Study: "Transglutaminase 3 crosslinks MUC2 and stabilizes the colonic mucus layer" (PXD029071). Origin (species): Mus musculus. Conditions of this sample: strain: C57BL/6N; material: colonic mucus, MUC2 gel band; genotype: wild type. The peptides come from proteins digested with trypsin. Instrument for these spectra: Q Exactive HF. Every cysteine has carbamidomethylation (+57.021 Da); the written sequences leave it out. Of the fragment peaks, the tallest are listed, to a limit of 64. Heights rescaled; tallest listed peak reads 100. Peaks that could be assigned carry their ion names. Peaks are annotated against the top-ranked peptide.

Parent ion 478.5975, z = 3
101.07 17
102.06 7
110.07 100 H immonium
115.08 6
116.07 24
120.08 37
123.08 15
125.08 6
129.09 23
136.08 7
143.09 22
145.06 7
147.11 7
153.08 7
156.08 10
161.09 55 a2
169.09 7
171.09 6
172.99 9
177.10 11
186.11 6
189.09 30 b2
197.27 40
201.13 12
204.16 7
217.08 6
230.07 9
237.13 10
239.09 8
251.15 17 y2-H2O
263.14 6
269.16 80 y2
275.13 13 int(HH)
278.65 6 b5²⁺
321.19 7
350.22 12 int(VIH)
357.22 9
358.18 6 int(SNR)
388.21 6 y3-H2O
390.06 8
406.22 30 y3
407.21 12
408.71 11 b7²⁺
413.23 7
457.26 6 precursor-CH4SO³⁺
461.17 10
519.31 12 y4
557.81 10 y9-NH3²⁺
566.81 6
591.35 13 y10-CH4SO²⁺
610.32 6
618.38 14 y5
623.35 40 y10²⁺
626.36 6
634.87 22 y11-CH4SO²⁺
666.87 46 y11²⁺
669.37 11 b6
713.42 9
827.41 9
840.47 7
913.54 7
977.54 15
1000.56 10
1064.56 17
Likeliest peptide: TSNRPLM[Oxidation]VIHHL (probable, 90%)
PTMs: oxidation on M7
Theoretical neutral mass: 1432.7609 Da
Matched intensity: 53%
Bond coverage: 8 of 11
From protein: Anterior gradient protein 2 homolog (Agr2, O88312)
Species: Mus musculus
Measured neutral mass: 1432.771 Da
Termini: one end was not made by the enzyme
Order not fixed by the main ion series: N3-P5, H11-L12